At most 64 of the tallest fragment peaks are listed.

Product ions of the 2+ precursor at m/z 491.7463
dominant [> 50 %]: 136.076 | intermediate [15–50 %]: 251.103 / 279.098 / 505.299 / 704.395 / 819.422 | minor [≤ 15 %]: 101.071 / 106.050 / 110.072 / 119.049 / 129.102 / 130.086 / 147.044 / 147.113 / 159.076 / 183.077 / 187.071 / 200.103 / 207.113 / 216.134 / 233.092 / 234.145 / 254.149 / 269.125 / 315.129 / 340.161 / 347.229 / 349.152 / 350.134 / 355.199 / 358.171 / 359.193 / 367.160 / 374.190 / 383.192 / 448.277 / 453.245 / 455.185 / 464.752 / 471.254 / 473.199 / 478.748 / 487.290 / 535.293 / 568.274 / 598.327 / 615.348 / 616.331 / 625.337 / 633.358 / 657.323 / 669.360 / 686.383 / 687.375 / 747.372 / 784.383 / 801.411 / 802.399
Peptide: YDAQGTLSK
Est. probability: 99%
Chemical formula: C42H67N11O16; Calculated monoisotopic mass: 981.4767 Da; Precursor neutral mass: 981.478 Da; Order not shown by the fragments: none
Peak labels: 101.07 is imm. Q; 129.10 is y1-H2O; 130.09 is y1-NH3; 136.08 is imm. Y; 147.11 is y1; 159.08 is int GT; 187.07 is int DA; 200.10 is int AQ; 216.13 is y2-H2O; 234.15 is y2; 251.10 is a2; 279.10 is b2; 315.13 is int DAQ; 347.23 is y3; 350.13 is b3; 358.17 is int AQGT; 359.19 is int GTLS; 448.28 is y4; 487.29 is y5-H2O; 505.30 is y5; 615.35 is y6-H2O; 616.33 is y6-NH3; 633.36 is y6; 686.38 is y7-H2O; 704.40 is y7; 801.41 is y8-H2O; 802.40 is y8-NH3; 819.42 is y8

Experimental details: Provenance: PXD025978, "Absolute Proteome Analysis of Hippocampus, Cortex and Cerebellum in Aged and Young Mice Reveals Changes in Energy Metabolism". The sample originates from Mus musculus. The enzyme used for digestion was trypsin. Precursors were fragmented using HCD; instrument: Q Exactive HF.